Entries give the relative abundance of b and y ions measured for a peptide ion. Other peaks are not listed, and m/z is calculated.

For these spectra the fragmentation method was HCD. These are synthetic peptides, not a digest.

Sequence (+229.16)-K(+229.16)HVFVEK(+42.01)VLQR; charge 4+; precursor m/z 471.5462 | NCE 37
175.12/230 <y(1)>
208.63/20 <y(3)(2+)>
275.19/40 <b(3)(3+)>
294.22/40 <b(1)(2+)>
303.18/230 <y(2)>
324.21/30 <b(4)(3+)>
343.22/10 <y(5)(2+)>
362.75/769 <b(2)(2+)>
412.28/999 <b(3)(2+)>
416.26/749 <y(3)>
456.95/20 <b(7)(3+)>
457.28/20 <y(7)(2+)>
485.82/869 <b(4)(2+)>
515.33/509 <y(4)>
535.35/370 <b(5)(2+)>
587.43/40 <b(1)>
599.87/500 <b(6)(2+)>
684.92/120 <b(7)(2+)>
685.44/280 <y(5)>
724.49/20 <b(2)>
734.46/10 <b(8)(2+)>
814.48/150 <y(6)>
823.56/10 <b(3)>
913.55/40 <y(7)>
1198.73/10 <b(6)>

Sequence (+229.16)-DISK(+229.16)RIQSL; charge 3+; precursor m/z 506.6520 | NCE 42
132.10/416 <y(1)>
219.13/312 <y(2)>
345.20/999 <b(1)>
347.19/62 <y(3)>
451.79/791 <b(4)(2+)>
458.28/520 <b(2)>
487.32/125 <y(6)(2+)>
529.84/62 <b(5)(2+)>
530.84/520 <y(7)(2+)>
545.31/146 <b(3)>
586.38/187 <b(6)(2+)>
587.38/749 <y(8)(2+)>

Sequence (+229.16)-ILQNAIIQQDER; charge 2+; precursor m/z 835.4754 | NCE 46
175.12/659 <y(1)>
304.16/999 <y(2)>
343.25/759 <b(1)>
419.19/40 <y(3)>
456.34/370 <b(2)>
547.25/30 <y(4)>
584.40/390 <b(3)>
675.31/40 <y(5)>
698.44/549 <b(4)>
769.48/370 <b(5)>
788.39/50 <y(6)>
882.56/80 <b(6)>
901.47/30 <y(7)>
972.51/40 <y(8)>
995.65/10 <b(7)>
1086.55/30 <y(9)>
1214.61/20 <y(10)>
1327.70/30 <y(11)>

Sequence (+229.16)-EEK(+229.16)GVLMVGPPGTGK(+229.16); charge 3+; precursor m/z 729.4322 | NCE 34
344.71/200 <y(5)(2+)>
359.21/70 <b(1)>
376.28/250 <y(1)>
393.24/629 <y(6)(2+)>
421.75/40 <y(7)(2+)>
423.26/40 <b(3)(2+)>
433.30/170 <y(2)>
451.77/90 <b(4)(2+)>
488.26/30 <b(2)>
501.31/480 <b(5)(2+)>
534.34/90 <y(3)>
557.85/949 <b(6)(2+)>
591.37/190 <y(4)>
623.37/999 <b(7)(2+)>
672.90/460 <b(8)(2+)>
688.42/699 <y(5)>
701.41/589 <b(9)(2+)>
749.94/30 <b(10)(2+)>
785.47/320 <y(6)>
798.47/10 <b(11)(2+)>
842.49/440 <y(7)>
845.51/30 <b(3)>
850.02/10 <y(13)(2+)>
902.53/30 <b(4)>
941.56/100 <y(8)>
1001.60/60 <b(5)>
1072.60/40 <y(9)>
1114.69/90 <b(6)>
1185.69/20 <y(10)>
1245.73/90 <b(7)>
1344.80/50 <b(8)>
1401.82/50 <b(9)>

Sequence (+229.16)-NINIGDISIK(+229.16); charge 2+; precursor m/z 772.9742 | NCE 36
344.21/878 <b(1)>
376.28/818 <y(1)>
457.30/515 <b(2)>
489.36/242 <y(2)>
571.34/848 <b(3)>
576.39/545 <y(3)>
684.42/454 <b(4)>
689.48/818 <y(4)>
741.45/121 <b(5)>
804.50/151 <y(5)>
856.47/999 <b(6)>
861.52/696 <y(6)>
969.56/242 <b(7)>
974.61/212 <y(7)>
1056.59/272 <b(8)>
1088.65/424 <y(8)>
1169.67/121 <b(9)>
1201.74/242 <y(9)>